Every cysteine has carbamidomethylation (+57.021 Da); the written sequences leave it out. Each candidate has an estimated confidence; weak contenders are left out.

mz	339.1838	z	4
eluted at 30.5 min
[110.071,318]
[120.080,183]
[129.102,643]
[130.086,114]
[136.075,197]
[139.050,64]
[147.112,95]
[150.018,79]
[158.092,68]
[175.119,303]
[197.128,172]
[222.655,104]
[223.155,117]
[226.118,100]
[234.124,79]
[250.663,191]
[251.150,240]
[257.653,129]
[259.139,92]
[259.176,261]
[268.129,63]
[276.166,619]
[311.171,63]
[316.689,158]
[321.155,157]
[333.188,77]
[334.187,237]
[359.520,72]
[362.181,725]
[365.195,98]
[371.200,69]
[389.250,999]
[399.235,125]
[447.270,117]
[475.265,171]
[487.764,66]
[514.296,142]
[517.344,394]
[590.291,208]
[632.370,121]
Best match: ELHLDNN(deam)KLTR [98%]
Molecular formula: C57H96N18O20; Monoisotopic mass: 1352.7048 Da; Bonds covered: 7 of 10; From protein: Decorin (DCN, P07585); Species: Homo sapiens; Measured neutral mass: 1352.706 Da; Residues whose order the peaks leave open: E1-L2, L4-N6
Ions assigned:
175.119: y1+
276.166: y2+
389.250: y3+
517.344: y4+
259.176: y4++
632.370: y5+
316.689: y5++
487.764: y8++
371.200: y9+++
158.092: y1-NH3+
259.139: y2-NH3+
250.663: y4-NH3++
365.195: y6-NH3++
362.181: b3-H2O+
475.265: b4-H2O+
590.291: b5-H2O+
223.155: int(LH-CO)
251.150: int(LH)
110.071: imm(H)

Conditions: The sample was taken from Homo sapiens. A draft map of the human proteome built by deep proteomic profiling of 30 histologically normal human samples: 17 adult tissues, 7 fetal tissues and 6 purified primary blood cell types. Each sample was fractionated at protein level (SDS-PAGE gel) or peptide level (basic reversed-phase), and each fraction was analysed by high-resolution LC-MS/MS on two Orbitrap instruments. Recorded for this sample: clinical group: histologically normal; time: adult; material: ovary; extract: basic reversed-phase peptide fractionation; method: basic reversed-phase fractionation, LTQ Orbitrap Elite; fraction: 21. Proteins were digested with trypsin. Fragmentation used: HCD.